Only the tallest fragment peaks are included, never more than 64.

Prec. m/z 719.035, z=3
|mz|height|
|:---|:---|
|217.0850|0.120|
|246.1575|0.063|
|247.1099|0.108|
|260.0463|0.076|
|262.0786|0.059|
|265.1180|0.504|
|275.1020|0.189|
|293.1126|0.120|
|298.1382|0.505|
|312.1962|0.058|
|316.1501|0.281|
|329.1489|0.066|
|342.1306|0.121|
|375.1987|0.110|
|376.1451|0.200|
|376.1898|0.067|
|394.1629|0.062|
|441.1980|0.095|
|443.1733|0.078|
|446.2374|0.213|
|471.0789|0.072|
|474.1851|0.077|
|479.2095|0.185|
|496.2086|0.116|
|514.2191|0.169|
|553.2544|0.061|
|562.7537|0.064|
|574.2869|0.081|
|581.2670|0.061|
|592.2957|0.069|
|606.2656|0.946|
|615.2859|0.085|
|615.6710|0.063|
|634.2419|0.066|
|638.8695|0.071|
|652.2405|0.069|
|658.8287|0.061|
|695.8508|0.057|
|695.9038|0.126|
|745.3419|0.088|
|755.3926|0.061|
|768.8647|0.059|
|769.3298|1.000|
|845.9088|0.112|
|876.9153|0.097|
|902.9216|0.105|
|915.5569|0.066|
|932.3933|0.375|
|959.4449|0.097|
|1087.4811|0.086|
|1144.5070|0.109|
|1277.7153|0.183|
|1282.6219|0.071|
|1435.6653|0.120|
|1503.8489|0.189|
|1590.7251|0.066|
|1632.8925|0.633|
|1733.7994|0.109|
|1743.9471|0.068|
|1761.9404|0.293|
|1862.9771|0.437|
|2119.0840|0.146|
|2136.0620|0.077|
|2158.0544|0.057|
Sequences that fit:
#1 EYTEENIDFVAKGVSNLVK: 90%
Modifications: none | Protein's organism: Saccharomyces cerevisiae | Observed mass: 2154.083 Da
Peak annotations: a2 (265.1180), b2-H2O (275.1020), b2 (293.1126), b3-H2O (376.1451), b3 (394.1629), TEEN internal (474.1851), b5-H2O (634.2419), y12^2 (638.8695), b5 (652.2405), y9 (915.5569), y14 (1503.8489), y15 (1632.8925), y16-H2O (1743.9471), y16 (1761.9404), y17 (1862.9771)

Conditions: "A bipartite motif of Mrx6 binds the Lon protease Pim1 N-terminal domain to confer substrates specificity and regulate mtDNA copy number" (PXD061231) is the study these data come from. Derived from Saccharomyces cerevisiae. Sample conditions: material: mitochondria. The sample was digested using trypsin. MS used: impact II. Where isotope peaks gave a fragment's charge, it was converted to its singly charged m/z.